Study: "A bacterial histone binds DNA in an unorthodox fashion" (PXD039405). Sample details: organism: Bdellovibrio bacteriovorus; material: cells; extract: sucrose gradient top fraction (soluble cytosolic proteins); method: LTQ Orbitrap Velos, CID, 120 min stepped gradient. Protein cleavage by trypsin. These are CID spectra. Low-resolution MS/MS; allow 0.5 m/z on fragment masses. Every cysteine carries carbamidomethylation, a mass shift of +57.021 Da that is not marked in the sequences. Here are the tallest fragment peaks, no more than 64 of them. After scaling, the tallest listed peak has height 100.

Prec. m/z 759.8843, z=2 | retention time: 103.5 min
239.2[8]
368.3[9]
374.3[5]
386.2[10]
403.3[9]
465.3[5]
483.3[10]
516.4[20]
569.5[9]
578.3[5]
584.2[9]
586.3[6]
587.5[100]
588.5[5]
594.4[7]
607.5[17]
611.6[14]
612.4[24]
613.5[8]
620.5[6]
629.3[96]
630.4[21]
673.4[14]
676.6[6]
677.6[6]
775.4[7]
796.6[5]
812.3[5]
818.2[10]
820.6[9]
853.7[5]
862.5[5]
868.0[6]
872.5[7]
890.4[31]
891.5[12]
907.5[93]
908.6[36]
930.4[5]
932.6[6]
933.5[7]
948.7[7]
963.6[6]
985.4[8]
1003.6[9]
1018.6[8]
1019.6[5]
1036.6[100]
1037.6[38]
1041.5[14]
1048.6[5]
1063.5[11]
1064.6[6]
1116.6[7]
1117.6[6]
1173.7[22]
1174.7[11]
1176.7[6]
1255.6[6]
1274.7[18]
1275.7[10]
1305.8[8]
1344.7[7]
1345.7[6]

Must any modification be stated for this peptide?
None to report.

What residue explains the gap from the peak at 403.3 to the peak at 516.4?
Subtraction gives 113.1, which matches the residue mass of leucine or isoleucine (L/I) (113.1).

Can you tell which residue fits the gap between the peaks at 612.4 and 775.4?
Observed 163.0, residue mass 163.1, matched to tyrosine (Y).

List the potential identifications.
MLTHEYDLLIDR
Reliability: 99%

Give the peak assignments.
- y3-NH3, 386.2
- y3, 403.3
- b4-H2O, 465.3
- b4, 483.3
- y4, 516.4
- y9^2+, 587.5
- b5-H2O, 594.4
- b5, 612.4
- b5 13C, 613.5
- y5, 629.3
- y5 13C, 630.4
- b6, 775.4
- a7, 862.5
- b7-H2O, 872.5
- b7, 890.4
- b7 13C, 891.5
- y7, 907.5
- y7 13C, 908.6
- b8, 1003.6
- y8-H2O, 1018.6
- y8, 1036.6
- y8 13C, 1037.6
- b9, 1116.6
- y9, 1173.7
- y9 13C, 1174.7
- y10, 1274.7
- y10 13C, 1275.7
- b11, 1344.7
- b11 13C, 1345.7

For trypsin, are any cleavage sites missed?
Zero.